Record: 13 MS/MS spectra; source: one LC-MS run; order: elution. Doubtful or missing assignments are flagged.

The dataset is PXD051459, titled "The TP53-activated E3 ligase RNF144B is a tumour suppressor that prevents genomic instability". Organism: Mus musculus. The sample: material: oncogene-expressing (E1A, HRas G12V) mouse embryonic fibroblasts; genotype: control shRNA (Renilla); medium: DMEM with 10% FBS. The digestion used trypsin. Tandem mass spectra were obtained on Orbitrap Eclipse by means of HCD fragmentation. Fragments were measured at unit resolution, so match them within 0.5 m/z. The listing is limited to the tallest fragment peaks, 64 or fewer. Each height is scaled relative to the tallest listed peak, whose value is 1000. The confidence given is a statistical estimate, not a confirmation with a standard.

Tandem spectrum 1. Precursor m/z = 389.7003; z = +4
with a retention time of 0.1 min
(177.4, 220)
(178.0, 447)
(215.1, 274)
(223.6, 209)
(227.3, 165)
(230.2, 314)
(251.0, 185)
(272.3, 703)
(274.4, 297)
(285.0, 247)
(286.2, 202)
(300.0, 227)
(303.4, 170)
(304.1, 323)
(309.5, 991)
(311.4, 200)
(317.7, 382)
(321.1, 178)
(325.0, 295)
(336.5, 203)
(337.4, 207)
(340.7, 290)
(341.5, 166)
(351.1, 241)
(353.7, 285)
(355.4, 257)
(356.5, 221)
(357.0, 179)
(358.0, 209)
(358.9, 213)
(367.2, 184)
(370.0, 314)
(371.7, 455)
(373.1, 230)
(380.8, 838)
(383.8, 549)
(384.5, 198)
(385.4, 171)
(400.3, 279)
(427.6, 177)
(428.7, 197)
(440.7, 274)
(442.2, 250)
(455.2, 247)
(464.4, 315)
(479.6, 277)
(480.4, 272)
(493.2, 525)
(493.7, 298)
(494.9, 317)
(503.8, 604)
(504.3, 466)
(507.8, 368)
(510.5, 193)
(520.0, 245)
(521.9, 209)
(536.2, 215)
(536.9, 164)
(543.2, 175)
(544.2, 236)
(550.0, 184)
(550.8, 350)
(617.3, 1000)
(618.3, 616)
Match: SGRGTGR[Dimethyl]GGGGGGGGGAPR, probability 40%; SGR[Dimethyl]GTGRGGGGGGGGGAPR, probability 40%; other, probability 20%
Localization is not certain.
Measured neutral mass: 1554.772 Da
Peak annotations under the best match: y2 272.3 | b12++ 493.2 | y10++ 371.7 | b5++ 230.2 | y4 or y11++ 400.3 | b13++ 521.9 | y12++ 428.7

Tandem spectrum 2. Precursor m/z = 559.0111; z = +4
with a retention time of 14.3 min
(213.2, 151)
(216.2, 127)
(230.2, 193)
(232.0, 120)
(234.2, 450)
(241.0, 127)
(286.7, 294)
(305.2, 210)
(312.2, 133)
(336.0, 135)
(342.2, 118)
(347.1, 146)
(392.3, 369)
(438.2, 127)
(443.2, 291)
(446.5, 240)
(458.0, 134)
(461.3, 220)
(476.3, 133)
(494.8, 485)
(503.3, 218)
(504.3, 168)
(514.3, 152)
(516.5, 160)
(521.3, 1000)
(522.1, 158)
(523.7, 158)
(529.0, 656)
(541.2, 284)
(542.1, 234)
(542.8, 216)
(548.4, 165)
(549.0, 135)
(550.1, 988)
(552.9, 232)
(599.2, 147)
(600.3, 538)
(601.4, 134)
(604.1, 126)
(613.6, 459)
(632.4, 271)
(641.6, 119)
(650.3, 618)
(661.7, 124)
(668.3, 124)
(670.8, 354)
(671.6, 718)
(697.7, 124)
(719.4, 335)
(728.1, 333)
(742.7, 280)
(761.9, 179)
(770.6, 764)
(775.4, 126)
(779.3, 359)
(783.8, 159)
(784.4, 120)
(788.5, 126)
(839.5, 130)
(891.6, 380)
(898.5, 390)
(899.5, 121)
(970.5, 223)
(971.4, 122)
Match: ADRDAAAVKPTEN[Deamidated]NEEESASK, probability 60%; ADRDAAAVKPTENN[Deamidated]EEESASK, probability 25%; other, probability 15%
Localization is not certain.
Protein match: Eukaryotic translation initiation factor 5B (Eif5b, Q05D44)
Measured neutral mass: 2232.015 Da
Peak annotations under the best match: y5 521.3 | b15+++ 529.0 | y6 650.3 | b6 600.3 | b12++ 613.6 | y2 234.2 | b9 898.5 | y4 392.3 | y7 779.3 | b13++ 670.8 | b14++ 728.1 | y5-H2O 503.3 | y3 305.2 | y5 13C 522.1 | b11++ 549.0 | b6 13C 601.4 | y2-H2O 216.2 | y12++ 668.3 | b9 13C 899.5

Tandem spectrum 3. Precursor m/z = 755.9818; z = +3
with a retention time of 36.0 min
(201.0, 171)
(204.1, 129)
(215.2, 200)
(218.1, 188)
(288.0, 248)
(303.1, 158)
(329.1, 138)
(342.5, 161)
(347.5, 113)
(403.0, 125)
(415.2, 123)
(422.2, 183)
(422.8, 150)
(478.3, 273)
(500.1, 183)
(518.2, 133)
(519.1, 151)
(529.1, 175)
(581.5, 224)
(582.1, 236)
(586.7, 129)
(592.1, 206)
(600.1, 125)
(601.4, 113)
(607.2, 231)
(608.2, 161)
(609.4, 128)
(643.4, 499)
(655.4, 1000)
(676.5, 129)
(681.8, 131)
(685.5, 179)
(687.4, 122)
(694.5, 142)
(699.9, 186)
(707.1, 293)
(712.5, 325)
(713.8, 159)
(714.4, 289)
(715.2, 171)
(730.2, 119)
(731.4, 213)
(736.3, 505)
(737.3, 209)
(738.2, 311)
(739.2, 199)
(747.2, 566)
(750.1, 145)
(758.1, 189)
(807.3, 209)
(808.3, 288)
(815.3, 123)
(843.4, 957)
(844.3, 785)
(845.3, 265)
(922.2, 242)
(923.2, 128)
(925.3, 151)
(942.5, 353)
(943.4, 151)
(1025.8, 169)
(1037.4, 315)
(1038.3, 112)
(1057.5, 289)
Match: LEREN[Deamidated]AEVDGDDDAEEMEAK, probability 90%
Molecular formula: C89H140N24O43S
Calculated monoisotopic mass: 2264.9227 Da
Precursor mass error: +0.4 ppm
Intensity explained: 39%
Protein match: Eukaryotic translation initiation factor 2 subunit 1 (Eif2s1, Q6ZWX6)
Measured neutral mass: 2264.924 Da
Peak annotations: b7 843.4 | y6 736.3 | b5 643.4 | b8 942.5 | y13++ 712.5 | y9 1037.4 | b6 714.4 | b9 1057.5 | y4 478.3 | y8 922.2 | y5 607.2 | y6 13C 737.3 | y7 807.3 | a2 215.2 | y2 218.1 | b7++ 422.2 | b8 13C 943.4 | p-H2O+++ 750.1 | y8 13C 923.2 | b13++ 730.2 | y9 13C 1038.3

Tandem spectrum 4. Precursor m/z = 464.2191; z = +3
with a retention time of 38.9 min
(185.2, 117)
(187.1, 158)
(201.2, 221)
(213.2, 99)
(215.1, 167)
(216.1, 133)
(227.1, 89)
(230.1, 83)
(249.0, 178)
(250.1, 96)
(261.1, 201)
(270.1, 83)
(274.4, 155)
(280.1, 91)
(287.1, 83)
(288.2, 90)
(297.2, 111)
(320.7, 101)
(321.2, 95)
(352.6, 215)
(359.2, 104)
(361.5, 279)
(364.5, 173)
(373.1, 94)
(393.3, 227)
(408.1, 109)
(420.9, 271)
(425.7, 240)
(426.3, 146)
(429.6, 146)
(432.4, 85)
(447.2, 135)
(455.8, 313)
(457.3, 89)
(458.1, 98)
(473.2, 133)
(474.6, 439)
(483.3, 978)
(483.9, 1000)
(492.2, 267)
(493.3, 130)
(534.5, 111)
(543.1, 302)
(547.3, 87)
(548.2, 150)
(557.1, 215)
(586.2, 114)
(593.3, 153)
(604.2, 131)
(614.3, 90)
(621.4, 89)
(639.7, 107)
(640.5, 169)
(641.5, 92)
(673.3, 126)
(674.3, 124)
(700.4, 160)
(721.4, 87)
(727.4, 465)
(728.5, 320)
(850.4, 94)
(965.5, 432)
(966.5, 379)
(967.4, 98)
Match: RVHVTQEDFEM, probability 99%
Molecular formula: C59H91N17O20S
Calculated monoisotopic mass: 1389.6347 Da
Precursor mass error: +0.6 ppm
Intensity explained: 27%
Protein match: 26S proteasome regulatory subunit 8 (Psmc5, P62196)
Measured neutral mass: 1389.635 Da
Peak annotations: b8++ 483.3 | b8 965.5 | b6++ 361.5 | b4 492.2 | b7++ 425.7 | b3 393.3 | b9++ 557.1 | b5 593.3 | b5++ 297.2 | y3-H2O 408.1 | b7 850.4 | b10++ 621.4 | b6 721.4

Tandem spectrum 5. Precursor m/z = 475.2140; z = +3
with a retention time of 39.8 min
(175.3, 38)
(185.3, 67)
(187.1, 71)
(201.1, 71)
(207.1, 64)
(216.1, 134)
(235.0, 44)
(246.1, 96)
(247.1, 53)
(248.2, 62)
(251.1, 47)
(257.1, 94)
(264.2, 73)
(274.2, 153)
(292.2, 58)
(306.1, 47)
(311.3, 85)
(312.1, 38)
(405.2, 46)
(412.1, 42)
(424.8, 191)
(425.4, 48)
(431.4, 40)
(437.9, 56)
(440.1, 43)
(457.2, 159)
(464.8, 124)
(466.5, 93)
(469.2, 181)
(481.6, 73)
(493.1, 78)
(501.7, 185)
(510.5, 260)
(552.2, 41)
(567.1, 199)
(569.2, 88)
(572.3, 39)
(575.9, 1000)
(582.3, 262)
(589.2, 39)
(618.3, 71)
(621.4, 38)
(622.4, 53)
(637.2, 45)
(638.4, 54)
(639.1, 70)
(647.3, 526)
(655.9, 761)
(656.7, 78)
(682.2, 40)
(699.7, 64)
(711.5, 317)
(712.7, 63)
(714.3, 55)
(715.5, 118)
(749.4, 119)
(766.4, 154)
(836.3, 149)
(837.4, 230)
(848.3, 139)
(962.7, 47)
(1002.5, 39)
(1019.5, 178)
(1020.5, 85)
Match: LC[Carbamidomethyl]MGNHELYMR, probability 99%
Molecular formula: C59H94N18O17S3
Calculated monoisotopic mass: 1422.6206 Da
Precursor mass error: -0.3 ppm
Intensity explained: 56%
Measured neutral mass: 1422.620 Da
Peak annotations: y9++ 575.9 | y10++ 655.9 | y10-H2O++ or y10-NH3++ 647.3 | y5 711.5 | y4 582.3 | y8++ 510.5 | y6++ 424.8 | y3 469.2 | y8 1019.5 | b2 274.2 | y6 848.3 | a2 246.1 | b2-NH3 257.1 | y8 13C 1020.5 | y7++ 481.6 | y5 13C 712.7 | y2 306.1 | b3 405.2 | y8-NH3 1002.5

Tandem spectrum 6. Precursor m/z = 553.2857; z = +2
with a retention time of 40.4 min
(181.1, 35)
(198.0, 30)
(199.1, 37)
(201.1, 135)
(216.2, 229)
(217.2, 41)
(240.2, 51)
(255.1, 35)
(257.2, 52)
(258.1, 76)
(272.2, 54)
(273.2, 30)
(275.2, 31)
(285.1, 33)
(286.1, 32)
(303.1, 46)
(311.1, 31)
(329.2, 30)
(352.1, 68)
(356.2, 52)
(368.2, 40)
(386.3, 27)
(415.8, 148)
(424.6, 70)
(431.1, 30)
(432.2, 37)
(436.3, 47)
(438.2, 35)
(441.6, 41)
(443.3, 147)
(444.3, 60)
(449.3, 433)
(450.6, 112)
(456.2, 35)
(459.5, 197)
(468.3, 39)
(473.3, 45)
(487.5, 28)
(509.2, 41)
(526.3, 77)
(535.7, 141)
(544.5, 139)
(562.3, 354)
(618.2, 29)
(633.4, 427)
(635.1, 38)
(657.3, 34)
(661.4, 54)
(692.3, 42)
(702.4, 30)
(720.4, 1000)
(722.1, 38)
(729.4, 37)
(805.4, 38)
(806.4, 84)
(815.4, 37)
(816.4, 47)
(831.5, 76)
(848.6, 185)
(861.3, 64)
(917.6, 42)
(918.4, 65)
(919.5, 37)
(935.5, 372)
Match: SVAAGSSRN[Deamidated]QK, probability 70%; SVAAGSSR[Deamidated]NQK, probability 20%
Localization is not certain.
Protein match: E3 ubiquitin-protein ligase TRIP12 (Trip12, G5E870)
Measured neutral mass: 1104.557 Da
Peak annotations under the best match: y6 720.4 | y5 633.4 | y8 848.6 | y8-H2O++ 415.8 | p-H2O++ 544.5 | y2-H2O 257.2 | b3-H2O 240.2 | b6 473.3 | b5-H2O 368.2 | y2 275.2 | b4-H2O 311.1 | b4 329.2 | y6-H2O 702.4 | b5 386.3

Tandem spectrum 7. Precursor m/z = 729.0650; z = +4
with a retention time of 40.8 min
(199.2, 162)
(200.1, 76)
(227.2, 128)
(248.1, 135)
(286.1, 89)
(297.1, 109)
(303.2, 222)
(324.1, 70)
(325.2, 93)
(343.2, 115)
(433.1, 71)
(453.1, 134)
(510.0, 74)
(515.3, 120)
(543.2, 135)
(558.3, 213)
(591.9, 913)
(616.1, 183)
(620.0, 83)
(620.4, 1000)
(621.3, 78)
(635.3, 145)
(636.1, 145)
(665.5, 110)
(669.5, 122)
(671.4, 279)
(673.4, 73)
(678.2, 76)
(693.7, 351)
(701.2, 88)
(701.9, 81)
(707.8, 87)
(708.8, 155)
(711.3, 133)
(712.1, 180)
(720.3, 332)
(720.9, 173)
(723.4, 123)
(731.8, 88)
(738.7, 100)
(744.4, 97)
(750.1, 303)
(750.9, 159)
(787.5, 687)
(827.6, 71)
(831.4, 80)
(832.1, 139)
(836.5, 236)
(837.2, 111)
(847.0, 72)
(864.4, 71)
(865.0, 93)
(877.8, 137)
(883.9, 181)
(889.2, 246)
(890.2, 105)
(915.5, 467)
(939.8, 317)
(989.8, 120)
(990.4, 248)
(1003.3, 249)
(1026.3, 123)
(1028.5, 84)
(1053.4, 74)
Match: YC[Carbamidomethyl]EVLGAAATTDYNN[Deamidated]NHEGREEDQR, probability 40%; YC[Carbamidomethyl]EVLGAAATTDYN[Deamidated]NNHEGREEDQR, probability 35%; YC[Carbamidomethyl]EVLGAAATTDYNNN[Deamidated]HEGREEDQR, probability 10%
Localization is not certain.
Protein match: Large proline-rich protein BAG6 (Bag6, Q9Z1R2)
Measured neutral mass: 2912.231 Da
Peak annotations under the best match: y12++ or y20+++ 750.1 | y7 889.2 | y2 303.2 | y10++ 635.3 | y6 832.1 | b3 453.1 | y16++ 989.8 | y7 13C 890.2 | y13++ 831.4 | b8 864.4 | b2 324.1

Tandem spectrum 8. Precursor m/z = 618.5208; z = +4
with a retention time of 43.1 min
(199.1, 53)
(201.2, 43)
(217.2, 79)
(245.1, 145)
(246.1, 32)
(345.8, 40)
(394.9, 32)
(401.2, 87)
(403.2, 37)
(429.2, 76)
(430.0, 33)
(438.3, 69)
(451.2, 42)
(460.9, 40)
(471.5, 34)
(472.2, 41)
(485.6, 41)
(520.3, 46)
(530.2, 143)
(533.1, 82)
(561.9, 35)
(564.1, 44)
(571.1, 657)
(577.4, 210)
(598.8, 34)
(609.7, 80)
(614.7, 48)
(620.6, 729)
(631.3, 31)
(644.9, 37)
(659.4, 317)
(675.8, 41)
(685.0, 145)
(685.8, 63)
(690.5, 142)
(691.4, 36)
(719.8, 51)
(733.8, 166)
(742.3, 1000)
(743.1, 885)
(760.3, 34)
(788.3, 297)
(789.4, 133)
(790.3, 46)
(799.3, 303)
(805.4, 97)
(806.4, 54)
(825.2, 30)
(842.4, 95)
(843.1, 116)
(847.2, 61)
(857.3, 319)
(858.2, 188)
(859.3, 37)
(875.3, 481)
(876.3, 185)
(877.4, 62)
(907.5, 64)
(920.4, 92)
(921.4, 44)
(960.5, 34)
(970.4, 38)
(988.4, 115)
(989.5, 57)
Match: REDEEESLN[Deamidated]EVGYDDIGGC[Carbamidomethyl]RK, probability 90%
Molecular formula: C99H155N29O43S
Calculated monoisotopic mass: 2470.0554 Da
Precursor mass error: -0.5 ppm
Intensity explained: 71%
Protein match: Transitional endoplasmic reticulum ATPase (Vcp, Q01853)
Measured neutral mass: 2470.054 Da
Peak annotations: y13++ 742.3 | y11++ 620.6 | y10++ 571.1 | b7 875.3 | b7-H2O 857.3 | b5 659.4 | y14++ 799.3 | b6 788.3 | y5 577.4 | b7-H2O 13C 858.2 | b7 13C 876.3 | y12++ 685.0 | b4 530.2 | y6 690.5 | b6 13C 789.4 | b8 988.4 | y7 805.4 | y15++ 842.4 | y8 920.4 | b3 401.2 | y14+++ 533.1 | b7++ 438.3 | b8 13C 989.5 | y7 13C 806.4 | y4 520.3 | y8 13C 921.4 | b3++ 201.2 | y6++ 345.8 | b8-H2O 970.4 | y7++ 403.2 | y6 13C 691.4 | a8 960.5 | a5 631.3

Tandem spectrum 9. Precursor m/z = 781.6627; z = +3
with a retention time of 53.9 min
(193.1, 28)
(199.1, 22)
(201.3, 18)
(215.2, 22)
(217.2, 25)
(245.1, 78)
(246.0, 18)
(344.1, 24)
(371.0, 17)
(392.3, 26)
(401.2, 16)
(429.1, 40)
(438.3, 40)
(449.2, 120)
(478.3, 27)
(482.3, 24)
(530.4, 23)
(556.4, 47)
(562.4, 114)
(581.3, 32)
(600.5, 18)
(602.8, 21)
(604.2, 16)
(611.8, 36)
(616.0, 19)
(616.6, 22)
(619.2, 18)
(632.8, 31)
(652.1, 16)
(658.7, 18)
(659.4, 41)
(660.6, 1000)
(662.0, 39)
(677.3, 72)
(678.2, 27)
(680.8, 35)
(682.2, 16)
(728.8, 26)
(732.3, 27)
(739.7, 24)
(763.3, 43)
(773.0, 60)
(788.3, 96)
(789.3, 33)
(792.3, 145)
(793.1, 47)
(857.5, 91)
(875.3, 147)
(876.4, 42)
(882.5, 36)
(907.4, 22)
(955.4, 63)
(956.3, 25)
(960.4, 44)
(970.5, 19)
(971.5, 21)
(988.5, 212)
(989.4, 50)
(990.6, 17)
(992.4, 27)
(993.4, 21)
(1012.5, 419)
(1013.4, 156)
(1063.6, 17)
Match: REDEEESLN[Deamidated]EVGYDDIGGC[Carbamidomethyl]R, probability 85%; other, probability 15%
Molecular formula: C93H143N27O42S
Calculated monoisotopic mass: 2341.9605 Da
Precursor mass error: +2.5 ppm
Intensity explained: 50%
Protein match: Transitional endoplasmic reticulum ATPase (Vcp, Q01853)
Measured neutral mass: 2341.966 Da
Peak annotations: y9 1012.5 | b8 988.5 | y9 13C 1013.4 | b7 875.3 | y7 792.3 | y4 449.2 | y5 562.4 | b6 788.3 | b7-H2O 857.5 | y6 677.3 | y8 955.4 | b8 13C 989.4 | y10++ 556.4 | a8 960.4 | b7 13C 876.4 | b7++ 438.3 | b6 13C 789.3 | y8++ 478.3 | y6 13C 678.2 | y3 392.3 | y8 13C 956.3 | b4 530.4 | y16++ 907.4 | b3 401.2

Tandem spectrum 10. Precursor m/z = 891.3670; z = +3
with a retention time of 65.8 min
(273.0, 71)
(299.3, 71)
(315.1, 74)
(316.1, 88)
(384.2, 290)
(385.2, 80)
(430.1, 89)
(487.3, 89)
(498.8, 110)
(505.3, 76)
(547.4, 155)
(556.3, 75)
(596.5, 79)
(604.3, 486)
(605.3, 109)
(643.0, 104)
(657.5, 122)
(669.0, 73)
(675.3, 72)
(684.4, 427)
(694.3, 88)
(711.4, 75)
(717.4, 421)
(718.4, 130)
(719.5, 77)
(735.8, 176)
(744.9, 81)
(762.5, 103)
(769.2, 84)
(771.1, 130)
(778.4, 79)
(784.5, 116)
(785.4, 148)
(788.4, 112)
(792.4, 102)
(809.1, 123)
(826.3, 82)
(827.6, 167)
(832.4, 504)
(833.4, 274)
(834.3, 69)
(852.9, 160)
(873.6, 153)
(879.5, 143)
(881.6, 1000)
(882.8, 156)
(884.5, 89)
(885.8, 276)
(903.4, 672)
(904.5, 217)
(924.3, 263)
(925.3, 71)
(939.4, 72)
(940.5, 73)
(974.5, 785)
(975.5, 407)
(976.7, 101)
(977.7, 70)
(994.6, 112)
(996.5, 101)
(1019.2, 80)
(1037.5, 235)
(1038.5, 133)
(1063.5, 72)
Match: unassigned
Measured neutral mass: 2671.079 Da

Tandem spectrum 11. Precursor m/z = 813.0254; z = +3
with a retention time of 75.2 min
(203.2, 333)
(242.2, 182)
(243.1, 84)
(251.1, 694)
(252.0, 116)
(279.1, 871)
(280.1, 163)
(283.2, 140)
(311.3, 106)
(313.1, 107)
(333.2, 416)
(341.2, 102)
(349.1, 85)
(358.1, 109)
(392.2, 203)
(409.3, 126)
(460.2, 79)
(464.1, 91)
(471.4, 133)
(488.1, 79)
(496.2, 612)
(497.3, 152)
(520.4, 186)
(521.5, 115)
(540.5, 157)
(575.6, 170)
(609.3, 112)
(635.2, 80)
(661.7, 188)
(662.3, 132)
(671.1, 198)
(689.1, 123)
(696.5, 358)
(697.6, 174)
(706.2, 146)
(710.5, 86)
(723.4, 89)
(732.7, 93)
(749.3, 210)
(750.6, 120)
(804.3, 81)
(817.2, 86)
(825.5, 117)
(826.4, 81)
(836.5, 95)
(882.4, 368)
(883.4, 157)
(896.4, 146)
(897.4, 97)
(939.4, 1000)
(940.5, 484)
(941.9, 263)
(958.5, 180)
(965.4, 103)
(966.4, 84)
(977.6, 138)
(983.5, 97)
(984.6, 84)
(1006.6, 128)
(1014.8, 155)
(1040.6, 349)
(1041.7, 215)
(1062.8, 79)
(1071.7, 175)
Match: FMIQGGDFSNQN[Deamidated]GTGGESIYGEK, probability 80%; FMIQGGDFSN[Deamidated]QNGTGGESIYGEK, probability 15%
Localization is not certain.
Protein match: Peptidyl-prolyl cis-trans isomerase D (Ppid, Q9CR16)
Measured neutral mass: 2436.054 Da
Peak annotations under the best match: y9 939.4 | b2 279.1 | a2 251.1 | y4 496.2 | y9 13C 940.5 | y3 333.2 | y8 882.4 | y6 696.5 | y10 1040.6 | y10 13C 1041.7 | b7 749.3 | b3 392.2 | y13++ or b12++ 671.1 | b12-H2O++ or y13-H2O++ 661.7 | b4 520.4 | y6 13C 697.6 | y8 13C 883.4 | y4 13C 497.3 | b8 896.4 | y7 825.5 | y5 609.3 | b9-H2O 965.4 | b8 13C 897.4 | b9 983.5

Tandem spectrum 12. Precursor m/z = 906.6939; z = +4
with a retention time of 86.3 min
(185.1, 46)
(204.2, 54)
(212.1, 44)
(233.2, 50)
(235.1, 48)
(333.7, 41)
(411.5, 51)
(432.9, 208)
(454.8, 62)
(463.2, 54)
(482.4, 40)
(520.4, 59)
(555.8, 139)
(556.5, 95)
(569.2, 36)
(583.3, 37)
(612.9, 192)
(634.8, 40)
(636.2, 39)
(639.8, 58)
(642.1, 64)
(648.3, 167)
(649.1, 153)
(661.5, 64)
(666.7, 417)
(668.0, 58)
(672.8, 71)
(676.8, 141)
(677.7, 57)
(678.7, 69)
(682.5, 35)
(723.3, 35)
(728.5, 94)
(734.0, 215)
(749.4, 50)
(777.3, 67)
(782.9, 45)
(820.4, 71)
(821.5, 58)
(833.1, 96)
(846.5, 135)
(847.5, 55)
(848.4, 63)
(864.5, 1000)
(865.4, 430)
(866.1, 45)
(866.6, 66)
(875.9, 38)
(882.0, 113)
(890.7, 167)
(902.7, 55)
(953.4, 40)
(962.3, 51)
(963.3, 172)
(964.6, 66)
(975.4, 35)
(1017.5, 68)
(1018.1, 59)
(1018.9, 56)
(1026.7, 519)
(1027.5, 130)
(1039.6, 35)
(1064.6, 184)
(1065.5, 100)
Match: HDREGLLSMANAGPNTN[Deamidated]GSQFFITTVPTPHLDGK, probability 55%; HDREGLLSMANAGPN[Deamidated]TNGSQFFITTVPTPHLDGK, probability 40%
Localization is not certain.
Protein match: Peptidyl-prolyl cis-trans isomerase D (Ppid, Q9CR16)
Measured neutral mass: 3622.746 Da
Peak annotations under the best match: y8 864.5 | b20++ 1026.7 | y8 13C 865.4 | y6 666.7 | b21+++ 734.0 | y8++ 432.9 | b11++ 612.9 | y10 1064.6 | y9 963.3 | b17++ 890.7 | b13++ 676.8 | b10++ 555.8 | y8-H2O 846.5 | y10 13C 1065.5 | b16++ or y24-H2O+++ 833.1 | y2 204.2 | b2-H2O 235.1 | b9 1039.6

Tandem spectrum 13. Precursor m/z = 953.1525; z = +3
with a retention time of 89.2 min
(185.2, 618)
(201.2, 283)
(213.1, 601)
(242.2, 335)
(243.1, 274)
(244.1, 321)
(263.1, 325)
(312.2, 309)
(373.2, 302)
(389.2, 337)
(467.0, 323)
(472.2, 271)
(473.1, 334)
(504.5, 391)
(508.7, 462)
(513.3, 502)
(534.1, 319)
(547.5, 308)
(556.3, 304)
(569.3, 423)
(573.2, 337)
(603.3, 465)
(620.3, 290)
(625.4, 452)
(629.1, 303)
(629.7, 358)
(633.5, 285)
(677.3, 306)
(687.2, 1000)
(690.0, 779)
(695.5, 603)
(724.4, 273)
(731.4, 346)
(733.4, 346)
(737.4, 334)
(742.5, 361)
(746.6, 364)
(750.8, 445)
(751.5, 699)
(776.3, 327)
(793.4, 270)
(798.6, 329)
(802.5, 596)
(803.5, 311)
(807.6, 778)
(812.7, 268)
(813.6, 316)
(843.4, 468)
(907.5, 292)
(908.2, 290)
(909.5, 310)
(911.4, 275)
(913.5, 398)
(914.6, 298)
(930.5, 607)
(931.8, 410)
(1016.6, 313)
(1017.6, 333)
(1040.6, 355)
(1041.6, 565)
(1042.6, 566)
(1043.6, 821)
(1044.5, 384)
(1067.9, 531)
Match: RKLDGETTDLQ[Deamidated]DQIAELQAQVDELK, probability 60%; RKLDGETTDLQDQ[Deamidated]IAELQAQVDELK, probability 25%; RKLDGETTDLQDQIAELQ[Deamidated]AQVDELK, probability 5%
Localization is not certain.
Protein match: Myosin-10 (Myh10, Q61879)
Measured neutral mass: 2856.436 Da
Peak annotations under the best match: y9 1043.6 | b13++ 751.5 | y8 930.5 | y7 802.5 | b4 513.3 | b15++ 843.4 | y5 603.3 | y9 13C 1044.5 | y6 731.4 | y3 389.2 | b9 1016.6 | y7 13C 803.5 | b16++ 908.2